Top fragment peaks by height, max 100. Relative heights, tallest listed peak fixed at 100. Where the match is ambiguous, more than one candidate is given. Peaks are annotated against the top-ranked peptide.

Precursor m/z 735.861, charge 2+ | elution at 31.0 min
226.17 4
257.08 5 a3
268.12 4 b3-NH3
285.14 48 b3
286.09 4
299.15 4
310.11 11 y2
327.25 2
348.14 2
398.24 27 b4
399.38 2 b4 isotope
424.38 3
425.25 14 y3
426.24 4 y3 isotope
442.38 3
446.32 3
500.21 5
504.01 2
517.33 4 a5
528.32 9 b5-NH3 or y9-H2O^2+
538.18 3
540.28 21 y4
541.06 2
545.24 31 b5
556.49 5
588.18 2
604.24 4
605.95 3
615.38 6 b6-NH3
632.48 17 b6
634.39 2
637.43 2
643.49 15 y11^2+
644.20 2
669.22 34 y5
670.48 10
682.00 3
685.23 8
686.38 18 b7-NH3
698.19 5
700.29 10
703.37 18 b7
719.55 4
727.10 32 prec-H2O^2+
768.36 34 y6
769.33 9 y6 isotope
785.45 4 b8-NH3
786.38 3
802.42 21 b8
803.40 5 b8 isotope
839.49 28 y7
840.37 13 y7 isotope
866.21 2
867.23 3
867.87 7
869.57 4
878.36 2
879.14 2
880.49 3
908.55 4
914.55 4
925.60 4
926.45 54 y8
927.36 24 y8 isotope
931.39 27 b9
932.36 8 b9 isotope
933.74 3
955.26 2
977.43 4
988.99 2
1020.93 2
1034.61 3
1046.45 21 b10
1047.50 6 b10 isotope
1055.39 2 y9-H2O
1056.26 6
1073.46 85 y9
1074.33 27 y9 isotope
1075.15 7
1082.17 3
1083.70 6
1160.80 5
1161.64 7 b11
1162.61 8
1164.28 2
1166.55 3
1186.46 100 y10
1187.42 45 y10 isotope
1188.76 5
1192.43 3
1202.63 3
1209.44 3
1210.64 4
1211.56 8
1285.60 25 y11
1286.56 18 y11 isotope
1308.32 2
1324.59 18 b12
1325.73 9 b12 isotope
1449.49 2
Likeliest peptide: NAVLFSAVEDN[+0.9840]YK
How sure: 95%
Other possibilities: none found
Elemental formula: C66H99N15O23; Calculated mass: 1469.7038 Da; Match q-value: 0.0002; Protein match: Acetyl-CoA decarbonylase/synthase complex subunit delta (acsD, A0AAC9QTQ6); Observed mass: 1469.707 Da

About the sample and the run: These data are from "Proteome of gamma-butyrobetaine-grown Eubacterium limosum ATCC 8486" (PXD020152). Organism(s): Eubacterium limosum. Proteins were subjected to digestion with trypsin. Measurements were performed with Orbitrap Fusion as the instrument. The fragment scans are low resolution (about ±0.5 m/z).